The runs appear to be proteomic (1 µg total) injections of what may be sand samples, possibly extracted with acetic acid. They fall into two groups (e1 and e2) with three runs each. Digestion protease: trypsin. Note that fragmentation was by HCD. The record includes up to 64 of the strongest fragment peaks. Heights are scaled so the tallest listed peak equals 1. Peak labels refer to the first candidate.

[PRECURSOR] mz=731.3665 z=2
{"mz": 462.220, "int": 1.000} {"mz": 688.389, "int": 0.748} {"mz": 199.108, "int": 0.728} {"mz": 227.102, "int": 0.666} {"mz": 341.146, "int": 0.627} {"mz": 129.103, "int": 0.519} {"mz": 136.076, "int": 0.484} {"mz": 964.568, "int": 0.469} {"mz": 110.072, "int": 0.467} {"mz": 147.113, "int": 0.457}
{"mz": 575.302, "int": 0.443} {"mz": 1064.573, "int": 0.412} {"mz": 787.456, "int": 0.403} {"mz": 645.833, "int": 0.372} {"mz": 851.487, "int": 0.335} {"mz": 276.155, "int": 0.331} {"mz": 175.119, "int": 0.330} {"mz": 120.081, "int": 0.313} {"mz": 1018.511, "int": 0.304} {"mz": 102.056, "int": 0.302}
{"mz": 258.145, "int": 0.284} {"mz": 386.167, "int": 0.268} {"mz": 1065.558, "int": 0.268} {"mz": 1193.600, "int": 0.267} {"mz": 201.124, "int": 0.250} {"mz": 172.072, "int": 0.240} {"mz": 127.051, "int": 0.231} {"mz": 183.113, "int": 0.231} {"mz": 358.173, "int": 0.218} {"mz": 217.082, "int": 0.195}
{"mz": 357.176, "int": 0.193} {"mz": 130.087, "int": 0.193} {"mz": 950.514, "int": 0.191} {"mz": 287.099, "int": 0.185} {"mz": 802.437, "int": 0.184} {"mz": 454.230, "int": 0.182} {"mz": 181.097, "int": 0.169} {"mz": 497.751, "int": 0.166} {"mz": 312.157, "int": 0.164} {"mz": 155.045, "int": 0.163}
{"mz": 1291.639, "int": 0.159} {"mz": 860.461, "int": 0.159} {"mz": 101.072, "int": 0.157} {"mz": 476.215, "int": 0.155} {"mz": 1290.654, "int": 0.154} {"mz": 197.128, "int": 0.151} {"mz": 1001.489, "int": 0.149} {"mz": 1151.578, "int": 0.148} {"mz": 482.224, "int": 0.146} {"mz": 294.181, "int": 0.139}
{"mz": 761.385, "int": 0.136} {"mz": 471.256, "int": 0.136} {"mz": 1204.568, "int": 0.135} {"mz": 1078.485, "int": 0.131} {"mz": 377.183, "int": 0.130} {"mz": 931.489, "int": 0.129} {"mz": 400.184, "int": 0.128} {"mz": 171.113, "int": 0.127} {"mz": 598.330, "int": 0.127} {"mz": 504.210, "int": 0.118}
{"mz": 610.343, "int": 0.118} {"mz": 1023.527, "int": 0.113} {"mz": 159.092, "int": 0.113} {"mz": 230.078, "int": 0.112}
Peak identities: y1 +K 147.113, y2 +E 276.155, y4 +GE 462.220, y5 +I 575.302, y6 +L 688.389, y7 +V 787.456, y8 +Y 950.514, y9 +N 1064.573, y10 +E 1193.600, y11 +P 1290.654, y11++ 645.833, b2 +GN 172.072, y1-H2O 129.103, y1-NH3 130.087, y2-H2O 258.145, b2-NH3 155.045, internal NPE 341.146, internal NYV 377.183, internal PENY 504.210, E immonium 102.056, Y immonium 136.076
Best hit: GNPENYVLIGEEK
Probability correct: 99%
Competing matches: nothing close
Mods: none | Molecular formula: C64H100N16O23 | Monoisotopic mass: 1460.7147 Da | Error: +2.5 ppm | Bonds covered: 10 of 12 | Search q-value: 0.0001 | Order not shown by the fragments: G1-N2, G10-E11